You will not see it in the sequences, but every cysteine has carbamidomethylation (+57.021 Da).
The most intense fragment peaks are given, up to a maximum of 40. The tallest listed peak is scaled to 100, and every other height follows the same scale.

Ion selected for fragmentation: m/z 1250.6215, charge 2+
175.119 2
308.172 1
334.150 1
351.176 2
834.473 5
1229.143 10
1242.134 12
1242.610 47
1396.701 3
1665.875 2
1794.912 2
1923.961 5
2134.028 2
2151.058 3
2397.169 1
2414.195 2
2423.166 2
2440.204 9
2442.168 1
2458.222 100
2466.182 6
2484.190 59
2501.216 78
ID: [+43.0058]-AVHPEEELRGFAQYQQGIQTR
Probability: 35%
Competing matches: other (65%)
Fragment assignments: 175.119: y1, 351.176: b3, 1396.701: y12, 1665.875: y14, 1794.912: y15, 1923.961: y16

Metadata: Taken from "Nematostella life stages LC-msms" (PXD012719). The biological source of the sample is Nematostella vectensis. The proteins had been digested by trypsin. For these measurements the instrument was Q Exactive. Note that fragments of known charge are reported as if singly charged.